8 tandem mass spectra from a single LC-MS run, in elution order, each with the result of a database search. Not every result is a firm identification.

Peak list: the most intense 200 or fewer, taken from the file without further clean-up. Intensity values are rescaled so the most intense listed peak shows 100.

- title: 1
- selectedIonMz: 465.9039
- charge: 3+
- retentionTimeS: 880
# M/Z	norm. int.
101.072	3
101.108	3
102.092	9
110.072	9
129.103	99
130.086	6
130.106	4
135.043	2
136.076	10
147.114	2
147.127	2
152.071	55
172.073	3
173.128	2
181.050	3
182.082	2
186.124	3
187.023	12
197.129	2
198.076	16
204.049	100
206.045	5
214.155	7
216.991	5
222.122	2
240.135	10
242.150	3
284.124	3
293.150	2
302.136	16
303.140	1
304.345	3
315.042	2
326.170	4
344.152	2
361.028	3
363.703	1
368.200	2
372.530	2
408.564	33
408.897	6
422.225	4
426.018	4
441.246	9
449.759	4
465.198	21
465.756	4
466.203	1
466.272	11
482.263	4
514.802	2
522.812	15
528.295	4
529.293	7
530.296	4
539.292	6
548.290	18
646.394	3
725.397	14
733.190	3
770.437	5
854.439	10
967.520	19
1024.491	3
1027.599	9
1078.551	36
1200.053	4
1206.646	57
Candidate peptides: unassigned
Precursor neutral mass: 1394.690 Da

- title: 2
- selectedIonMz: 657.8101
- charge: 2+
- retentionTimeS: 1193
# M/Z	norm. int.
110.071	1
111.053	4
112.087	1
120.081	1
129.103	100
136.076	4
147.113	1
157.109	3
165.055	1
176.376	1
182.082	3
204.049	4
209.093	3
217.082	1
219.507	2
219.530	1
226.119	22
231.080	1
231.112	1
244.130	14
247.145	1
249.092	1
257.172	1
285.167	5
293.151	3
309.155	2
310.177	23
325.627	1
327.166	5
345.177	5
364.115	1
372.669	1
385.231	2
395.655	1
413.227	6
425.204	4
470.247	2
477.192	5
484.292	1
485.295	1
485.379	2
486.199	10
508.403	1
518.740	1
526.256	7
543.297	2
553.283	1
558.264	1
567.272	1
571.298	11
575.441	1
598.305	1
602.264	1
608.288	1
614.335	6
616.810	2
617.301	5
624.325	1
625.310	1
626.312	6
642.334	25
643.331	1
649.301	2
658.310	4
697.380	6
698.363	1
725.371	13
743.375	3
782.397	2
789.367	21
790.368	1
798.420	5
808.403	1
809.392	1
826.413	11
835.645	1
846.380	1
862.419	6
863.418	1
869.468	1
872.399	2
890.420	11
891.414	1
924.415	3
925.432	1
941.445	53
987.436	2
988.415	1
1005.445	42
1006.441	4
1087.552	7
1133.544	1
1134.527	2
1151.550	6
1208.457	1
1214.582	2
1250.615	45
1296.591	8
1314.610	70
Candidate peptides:
- RQQGTAM(+15.99)TDKY (confidence 0.99)
Molecular formula: C53H87N17O20S
From protein: Zinc finger SWIM domain-containing protein 6 (ZSWIM6, Q9HCJ5)
Organism: Homo sapiens
Precursor neutral mass: 1313.606 Da
Ions assigned: 1314.61 parent, 941.45 b9-CH4SO, 1005.45 b9, 642.33 b6, 310.18 y2, 789.37 b7, 725.37 b7-CH4SO, 890.42 b8, 571.30 b5, 826.41 b8-CH4SO, 526.26 y4, 614.34 a6, 862.42 a8, 413.23 b3, 327.17 int TDK-H2O, 345.18 int TDK, 285.17 b2, 425.20 y3, 1006.44 b9 isotope, 136.08 imm Y, 293.15 y2-NH3, 182.08 y1, 470.25 b4, 872.40 b8-H2O, 543.30 a5, 649.30 parent-NH3++, 385.23 a3, 987.44 b9-H2O, 567.27 b10++, 625.31 b6-NH3, 1133.54 b10, 553.28 b5-H2O, 988.42 b9-NH3, 558.26 b10-H2O++, 364.12 int M(+15.99)TD, 624.33 b6-H2O, 257.17 a2, 112.09 imm R-NH3, 372.67 y6++, 863.42 a8 isotope, 790.37 b7 isotope, 643.33 b6 isotope

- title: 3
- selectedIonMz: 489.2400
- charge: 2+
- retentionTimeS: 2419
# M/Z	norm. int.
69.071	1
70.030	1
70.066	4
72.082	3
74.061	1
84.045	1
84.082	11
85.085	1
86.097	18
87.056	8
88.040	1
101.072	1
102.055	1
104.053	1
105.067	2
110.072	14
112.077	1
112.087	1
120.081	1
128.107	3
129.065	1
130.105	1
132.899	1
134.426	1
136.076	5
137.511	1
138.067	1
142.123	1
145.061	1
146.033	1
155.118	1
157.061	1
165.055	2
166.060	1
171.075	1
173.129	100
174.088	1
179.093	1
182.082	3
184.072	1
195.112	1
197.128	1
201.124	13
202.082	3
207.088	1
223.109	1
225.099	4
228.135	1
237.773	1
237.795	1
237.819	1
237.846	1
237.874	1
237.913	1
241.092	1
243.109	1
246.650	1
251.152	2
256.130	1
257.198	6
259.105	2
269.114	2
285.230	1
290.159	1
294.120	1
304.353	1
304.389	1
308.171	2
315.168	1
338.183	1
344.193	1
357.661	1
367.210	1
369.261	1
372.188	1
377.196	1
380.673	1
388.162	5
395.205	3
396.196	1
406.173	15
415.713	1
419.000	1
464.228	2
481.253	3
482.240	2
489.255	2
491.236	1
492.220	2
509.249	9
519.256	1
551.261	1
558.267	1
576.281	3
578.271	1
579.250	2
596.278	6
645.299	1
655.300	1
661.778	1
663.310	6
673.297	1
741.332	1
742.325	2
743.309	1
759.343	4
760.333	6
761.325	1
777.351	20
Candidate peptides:
- SINSGLHSY (confidence 0.99)
Molecular formula: C42H64N12O15
From protein: Hepatocyte growth factor receptor (MET, P08581)
Organism: Homo sapiens
Precursor neutral mass: 976.465 Da
Ions assigned: 173.13 a2, 777.35 y7, 86.10 imm L/I, 406.17 y3, 110.07 imm H, 201.12 b2, 87.06 imm N, 663.31 y6, 760.33 y7-NH3, 136.08 imm Y, 388.16 y3-H2O, 225.10 int HS, 759.34 y7-H2O, 182.08 y1, 576.28 y5, 395.21 int SGLH, 202.08 int NS, 259.11 int NSG, 269.11 y2, 251.15 int LH, 308.17 int GLH, 645.30 y6-H2O, 372.19 int INSG, 174.09 int NS-CO, 519.26 y4, 315.17 b3, 207.09 int HS-H2O, 228.14 int IN, 558.27 y5-H2O, 338.18 int LHS, 241.09 int NSG-H2O, 184.07 int NS-H2O, 145.06 int SG

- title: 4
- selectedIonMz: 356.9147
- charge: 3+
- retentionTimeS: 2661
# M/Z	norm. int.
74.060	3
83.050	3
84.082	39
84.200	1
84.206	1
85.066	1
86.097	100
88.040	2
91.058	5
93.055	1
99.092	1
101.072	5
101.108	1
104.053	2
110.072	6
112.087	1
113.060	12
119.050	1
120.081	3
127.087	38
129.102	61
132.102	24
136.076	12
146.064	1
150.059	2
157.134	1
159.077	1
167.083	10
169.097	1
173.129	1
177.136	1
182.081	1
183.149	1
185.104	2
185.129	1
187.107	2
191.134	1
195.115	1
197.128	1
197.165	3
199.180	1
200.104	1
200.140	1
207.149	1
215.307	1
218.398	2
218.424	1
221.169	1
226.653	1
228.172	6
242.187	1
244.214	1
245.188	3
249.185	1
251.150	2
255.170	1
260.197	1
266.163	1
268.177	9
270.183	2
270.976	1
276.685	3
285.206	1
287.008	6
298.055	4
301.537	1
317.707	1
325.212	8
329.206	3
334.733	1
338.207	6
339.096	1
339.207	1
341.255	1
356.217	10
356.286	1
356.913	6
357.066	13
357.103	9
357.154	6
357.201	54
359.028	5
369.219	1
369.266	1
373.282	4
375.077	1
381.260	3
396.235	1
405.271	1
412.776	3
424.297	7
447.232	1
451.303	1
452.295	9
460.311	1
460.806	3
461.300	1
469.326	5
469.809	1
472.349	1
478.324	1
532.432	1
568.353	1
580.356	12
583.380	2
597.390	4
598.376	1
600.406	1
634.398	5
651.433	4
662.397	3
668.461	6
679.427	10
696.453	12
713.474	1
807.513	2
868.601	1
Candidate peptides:
- KRLAQVKLL (confidence 0.99)
Molecular formula: C49H93N15O11
From protein: ER membrane protein complex subunit 1 (EMC1, Q8N766)
Organism: Homo sapiens
Precursor neutral mass: 1067.722 Da
Ions assigned: 86.10 imm L/I, 84.08 imm K-NH3, 132.10 y1, 696.45 b6, 580.36 b5-NH3, 679.43 b6-NH3, 452.30 b4-NH3, 268.18 b2-NH3, 228.17 int VK, 668.46 a6, 356.91 parent+++, 469.33 b4, 101.07 imm Q, 373.28 y3, 597.39 b5, 245.19 y2, 460.81 b8-NH3++, 412.78 b7++, 381.26 b3-NH3, 583.38 y5-NH3, 807.51 b7-NH3, 472.35 y4, 226.65 b4-NH3++, 341.26 int VKL, 157.13 int LA-CO, 460.31 b8-H2O++, 112.09 imm R-NH3, 185.13 int LA, 285.21 b2, 600.41 y5, 200.10 int AQ, 101.11 a1, 242.19 int KL, 191.13 b3-NH3++

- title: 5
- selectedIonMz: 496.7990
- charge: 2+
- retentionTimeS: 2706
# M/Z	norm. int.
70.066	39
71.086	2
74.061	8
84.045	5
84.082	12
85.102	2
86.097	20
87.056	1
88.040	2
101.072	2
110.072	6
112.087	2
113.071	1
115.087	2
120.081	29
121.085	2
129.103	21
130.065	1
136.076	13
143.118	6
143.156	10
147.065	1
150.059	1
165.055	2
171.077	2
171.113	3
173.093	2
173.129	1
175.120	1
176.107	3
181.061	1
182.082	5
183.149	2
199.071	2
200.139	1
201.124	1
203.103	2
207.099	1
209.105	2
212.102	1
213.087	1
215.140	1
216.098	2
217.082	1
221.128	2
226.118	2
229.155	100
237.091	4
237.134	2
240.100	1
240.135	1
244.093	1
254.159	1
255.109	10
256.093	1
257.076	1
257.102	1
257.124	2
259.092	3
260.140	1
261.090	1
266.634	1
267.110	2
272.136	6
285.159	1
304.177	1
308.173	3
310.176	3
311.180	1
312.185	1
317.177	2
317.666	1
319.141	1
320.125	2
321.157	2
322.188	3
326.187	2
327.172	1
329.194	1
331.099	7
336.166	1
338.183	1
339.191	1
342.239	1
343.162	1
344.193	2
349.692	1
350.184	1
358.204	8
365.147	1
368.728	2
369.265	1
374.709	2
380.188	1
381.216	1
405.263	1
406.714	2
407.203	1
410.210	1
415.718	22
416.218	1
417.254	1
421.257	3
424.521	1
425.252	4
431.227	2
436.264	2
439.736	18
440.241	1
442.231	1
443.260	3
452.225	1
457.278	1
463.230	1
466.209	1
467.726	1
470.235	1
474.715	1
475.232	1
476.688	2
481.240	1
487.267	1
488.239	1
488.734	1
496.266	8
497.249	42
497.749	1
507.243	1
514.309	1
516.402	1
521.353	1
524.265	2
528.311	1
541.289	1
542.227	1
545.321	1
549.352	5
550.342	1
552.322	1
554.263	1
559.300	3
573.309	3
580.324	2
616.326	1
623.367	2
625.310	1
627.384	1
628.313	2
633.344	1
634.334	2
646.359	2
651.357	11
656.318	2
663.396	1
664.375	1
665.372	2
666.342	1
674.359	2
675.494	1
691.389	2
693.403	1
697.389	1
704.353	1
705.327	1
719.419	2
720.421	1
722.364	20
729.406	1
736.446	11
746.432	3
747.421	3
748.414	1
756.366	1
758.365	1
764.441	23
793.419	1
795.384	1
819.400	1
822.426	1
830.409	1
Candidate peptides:
- TNKVHAIPL (confidence 0.90)
Molecular formula: C45H77N13O12
Precursor neutral mass: 991.583 Da
Ions assigned: 229.16 y2, 70.07 imm P, 764.44 b7, 86.10 imm L/I, 84.08 imm K-NH3, 651.36 b6, 736.45 a7, 74.06 a1, 110.07 imm H, 425.25 b4-H2O, 308.17 int VHA, 747.42 b7-NH3, 443.26 b4, 421.26 int VHAI, 746.43 b7-H2O, 322.19 int HAI, 634.33 b6-NH3, 623.37 a6, 216.10 b2, 209.11 int HA, 317.18 b6-H2O++, 580.32 b5, 237.13 int VH, 199.07 b2-NH3, 344.19 b3, 436.26 int KVHA, 87.06 imm N, 633.34 b6-H2O, 552.32 a5, 342.24 y3, 317.67 b6-NH3++

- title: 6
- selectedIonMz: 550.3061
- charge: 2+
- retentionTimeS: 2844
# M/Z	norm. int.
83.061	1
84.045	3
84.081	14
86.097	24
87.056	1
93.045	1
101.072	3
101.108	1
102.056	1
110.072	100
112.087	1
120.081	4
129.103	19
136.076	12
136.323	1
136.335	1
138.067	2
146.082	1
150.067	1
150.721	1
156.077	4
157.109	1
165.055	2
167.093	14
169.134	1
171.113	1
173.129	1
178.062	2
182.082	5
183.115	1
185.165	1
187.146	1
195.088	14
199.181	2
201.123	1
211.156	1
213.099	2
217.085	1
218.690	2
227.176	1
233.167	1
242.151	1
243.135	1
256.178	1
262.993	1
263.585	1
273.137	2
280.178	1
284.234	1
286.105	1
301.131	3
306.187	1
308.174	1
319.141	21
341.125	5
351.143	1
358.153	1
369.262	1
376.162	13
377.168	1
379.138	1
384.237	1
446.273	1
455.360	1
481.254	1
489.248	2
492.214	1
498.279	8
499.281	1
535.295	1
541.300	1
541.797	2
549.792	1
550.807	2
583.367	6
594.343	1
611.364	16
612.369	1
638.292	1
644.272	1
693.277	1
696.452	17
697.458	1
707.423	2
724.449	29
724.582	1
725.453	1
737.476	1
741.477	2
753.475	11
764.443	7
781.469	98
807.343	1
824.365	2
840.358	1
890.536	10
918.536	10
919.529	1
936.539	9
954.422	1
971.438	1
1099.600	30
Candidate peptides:
- RVQNLLGHY (confidence 0.99)
Molecular formula: C49H78N16O13
From protein: tRNA (34-2'-O)-methyltransferase regulator WDR6 (WDR6, Q9NNW5)
Organism: Homo sapiens
Precursor neutral mass: 1098.598 Da
Ions assigned: 110.07 imm H, 781.47 b7, 1099.60 parent, 724.45 b6, 86.10 imm L/I, 319.14 y2, 696.45 a6, 611.36 b5, 167.09 int GH-CO, 195.09 int GH, 376.16 y3, 136.08 imm Y, 753.48 a7, 918.54 b8, 890.54 a8, 498.28 b4, 764.44 b7-NH3, 583.37 a5, 182.08 y1, 301.13 y2-H2O, 84.05 imm Q-NH3, 101.07 imm Q, 489.25 y4, 707.42 b6-NH3, 199.18 int LL-CO, 541.80 parent-NH3++, 112.09 imm R-NH3, 308.17 int LGH, 541.30 parent-H2O++, 384.24 b3, 87.06 imm N, 594.34 b5-NH3, 358.15 y3-H2O, 612.37 b5 isotope, 171.11 int LG, 306.19 b5++, 481.25 b4-NH3, 227.18 int LL, 256.18 b2, 377.17 y3 isotope, 725.45 b6 isotope, 499.28 b4 isotope, 697.46 a6 isotope

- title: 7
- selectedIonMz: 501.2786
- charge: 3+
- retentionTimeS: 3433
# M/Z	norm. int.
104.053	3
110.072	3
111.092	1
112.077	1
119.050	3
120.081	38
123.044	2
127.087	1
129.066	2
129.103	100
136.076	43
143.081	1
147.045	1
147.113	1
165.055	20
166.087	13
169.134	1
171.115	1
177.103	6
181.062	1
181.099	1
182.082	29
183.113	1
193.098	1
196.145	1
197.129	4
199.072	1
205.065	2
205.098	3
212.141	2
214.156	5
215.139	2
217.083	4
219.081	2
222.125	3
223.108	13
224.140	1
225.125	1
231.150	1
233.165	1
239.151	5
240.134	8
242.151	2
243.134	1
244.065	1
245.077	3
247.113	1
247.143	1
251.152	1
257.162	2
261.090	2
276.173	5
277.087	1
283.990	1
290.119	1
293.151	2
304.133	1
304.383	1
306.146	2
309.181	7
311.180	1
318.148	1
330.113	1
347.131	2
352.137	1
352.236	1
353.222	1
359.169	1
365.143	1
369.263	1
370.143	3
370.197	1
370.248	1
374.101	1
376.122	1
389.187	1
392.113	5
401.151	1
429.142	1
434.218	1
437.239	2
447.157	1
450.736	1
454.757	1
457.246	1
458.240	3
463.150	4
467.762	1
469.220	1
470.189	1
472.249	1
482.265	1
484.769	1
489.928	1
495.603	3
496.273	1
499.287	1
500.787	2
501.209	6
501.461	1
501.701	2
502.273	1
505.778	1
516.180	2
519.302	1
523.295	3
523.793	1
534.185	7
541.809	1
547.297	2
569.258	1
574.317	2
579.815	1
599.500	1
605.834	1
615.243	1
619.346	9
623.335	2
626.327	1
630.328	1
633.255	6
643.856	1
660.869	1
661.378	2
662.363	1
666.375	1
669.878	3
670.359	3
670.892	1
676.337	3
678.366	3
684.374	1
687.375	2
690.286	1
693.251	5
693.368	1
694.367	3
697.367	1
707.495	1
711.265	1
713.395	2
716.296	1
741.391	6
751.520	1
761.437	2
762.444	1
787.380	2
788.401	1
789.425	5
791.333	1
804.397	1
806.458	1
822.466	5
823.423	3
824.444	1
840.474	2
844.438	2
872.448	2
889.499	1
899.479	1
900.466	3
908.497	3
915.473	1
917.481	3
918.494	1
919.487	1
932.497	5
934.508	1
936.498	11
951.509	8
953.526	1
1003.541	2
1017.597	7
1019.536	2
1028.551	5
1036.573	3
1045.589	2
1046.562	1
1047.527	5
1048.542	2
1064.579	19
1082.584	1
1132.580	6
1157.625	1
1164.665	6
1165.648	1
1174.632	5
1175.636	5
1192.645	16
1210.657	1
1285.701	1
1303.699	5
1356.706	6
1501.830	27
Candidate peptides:
- KQIEYRNLFKY (confidence 0.99)
Molecular formula: C71H108N18O18
From protein: Deoxynucleoside triphosphate triphosphohydrolase SAMHD1 (SAMHD1, Q9Y3Z3)
Organism: Homo sapiens
Precursor neutral mass: 1500.814 Da
Ions assigned: 136.08 imm Y, 120.08 imm F, 182.08 y1, 1501.83 parent, 1192.65 b9, 240.13 b2-NH3, 1356.71 y10-NH3, 1132.58 y8, 1175.64 b9-NH3, 239.15 b2-H2O, 1174.63 b9-H2O, 1028.55 b8-NH3, 932.50 b7, 458.24 b7-NH3++, 495.60 parent-NH3+++, 678.37 y10-H2O++, 523.30 b8++, 1045.59 b8, 1003.54 y7, 293.15 y2-NH3, 547.30 int YRNL, 257.16 b2, 623.34 y9++, 840.47 y6, 457.25 y3, 370.25 b3, 499.29 b4, 915.47 b7-NH3, 482.27 b4-NH3, 353.22 b3-NH3, 684.37 y5, 352.24 b3-H2O, 523.79 b8++ isotope, 434.22 int YRN

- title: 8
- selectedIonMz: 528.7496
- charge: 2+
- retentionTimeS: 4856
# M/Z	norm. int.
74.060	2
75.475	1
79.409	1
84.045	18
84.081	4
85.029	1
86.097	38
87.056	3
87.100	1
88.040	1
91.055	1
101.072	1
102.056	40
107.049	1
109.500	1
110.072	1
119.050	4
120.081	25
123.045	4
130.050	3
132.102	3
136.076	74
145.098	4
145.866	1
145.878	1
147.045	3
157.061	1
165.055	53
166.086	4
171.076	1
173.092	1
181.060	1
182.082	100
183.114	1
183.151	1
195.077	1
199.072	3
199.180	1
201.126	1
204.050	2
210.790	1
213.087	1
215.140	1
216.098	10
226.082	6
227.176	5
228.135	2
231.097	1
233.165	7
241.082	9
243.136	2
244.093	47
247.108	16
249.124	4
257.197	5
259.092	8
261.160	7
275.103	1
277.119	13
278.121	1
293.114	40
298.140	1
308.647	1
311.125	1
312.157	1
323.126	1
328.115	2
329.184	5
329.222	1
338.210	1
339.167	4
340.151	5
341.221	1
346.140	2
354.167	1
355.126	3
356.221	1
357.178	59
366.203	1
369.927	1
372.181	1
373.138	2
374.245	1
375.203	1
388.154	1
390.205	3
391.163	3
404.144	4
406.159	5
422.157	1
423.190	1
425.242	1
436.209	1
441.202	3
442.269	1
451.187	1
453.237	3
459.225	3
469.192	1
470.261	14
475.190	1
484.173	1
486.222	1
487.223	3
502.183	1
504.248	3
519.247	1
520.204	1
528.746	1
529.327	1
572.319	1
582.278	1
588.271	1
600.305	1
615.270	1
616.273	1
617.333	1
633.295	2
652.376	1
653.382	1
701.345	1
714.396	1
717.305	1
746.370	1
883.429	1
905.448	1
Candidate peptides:
- NEILFEEY (confidence 0.95)
Molecular formula: C49H69N9O17
From protein: Actin-related protein 6 (ACTR6, Q9GZN1)
Organism: Homo sapiens
Precursor neutral mass: 1055.485 Da
Ions assigned: 182.08 y1, 136.08 imm Y, 357.18 b3, 244.09 b2, 293.11 y2-H2O, 102.06 imm E, 86.10 imm L/I, 120.08 imm F, 84.05 imm E-H2O, 470.26 b4, 277.12 int FE, 216.10 a2, 241.08 int EE-H2O, 259.09 int EE, 261.16 int LF, 233.17 int LF-CO, 226.08 b2-H2O, 227.18 int IL, 406.16 int FEE, 340.15 b3-NH3, 329.18 a3, 339.17 b3-H2O, 249.12 int FE-CO, 390.21 int LFE, 453.24 b4-NH3, 87.06 a1, 243.14 int EI, 617.33 b5, 422.16 y3-H2O, 311.13 y2, 519.25 int LFEE, 746.37 b6, 600.31 b5-NH3, 199.18 int IL-CO, 374.25 int ILF, 356.22 int EIL, 338.21 int EIL-H2O, 442.27 a4, 388.15 int FEE-H2O, 528.75 parent++, 215.14 int EI-CO, 231.10 int EE-CO, 87.10 imm L/I isotope, 278.12 int FE isotope

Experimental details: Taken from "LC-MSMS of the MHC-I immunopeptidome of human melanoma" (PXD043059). Sample origin: Homo sapiens. The sample: extract: MHC class I immunoprecipitated peptides. No protease was used to prepare these peptides. The peptides were measured on orbitrap.